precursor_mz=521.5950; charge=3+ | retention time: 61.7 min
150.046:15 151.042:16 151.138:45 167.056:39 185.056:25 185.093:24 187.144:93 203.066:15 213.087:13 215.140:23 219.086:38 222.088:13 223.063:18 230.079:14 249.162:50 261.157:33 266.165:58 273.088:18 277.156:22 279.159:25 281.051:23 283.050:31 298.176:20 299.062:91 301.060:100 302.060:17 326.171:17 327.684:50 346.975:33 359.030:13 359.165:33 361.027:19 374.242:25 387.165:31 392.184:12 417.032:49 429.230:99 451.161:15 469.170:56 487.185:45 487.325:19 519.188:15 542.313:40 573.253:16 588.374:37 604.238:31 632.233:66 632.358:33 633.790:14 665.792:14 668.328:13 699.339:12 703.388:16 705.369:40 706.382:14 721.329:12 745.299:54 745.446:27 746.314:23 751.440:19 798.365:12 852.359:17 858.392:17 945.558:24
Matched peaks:
429.230,y3
632.233,b5
266.165,y2
469.170,b4
151.138,y1
542.313,y4
604.238,a5
858.392,b7
451.161,b4-H2O
203.066,a2
392.184,internal-IYD
Peptide: DDTHYLLYIYDK(+4)
Confidence in the match: 99%
Mods: a SILAC label on K12 | Chemical formula: C73H99[2H]4N15O23 | Calculated mass: 1561.7602 Da | Error: +1.9 ppm | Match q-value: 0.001 | Protein match: Exosome complex component 10 (EXOSC10, Q01780) | Residues the ladder does not order: D1-H4

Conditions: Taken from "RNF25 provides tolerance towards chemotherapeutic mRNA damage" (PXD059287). The sample was sourced from Homo sapiens. Experimental condition: strain: HAP1; material: cells; dose: 5 µM; time: 4 hours; extract: diGly (ubiquitin remnant) peptide enrichment. enzyme=trypsin. The measurements used Q Exactive Plus as the mass spectrometer and HCD for fragmentation.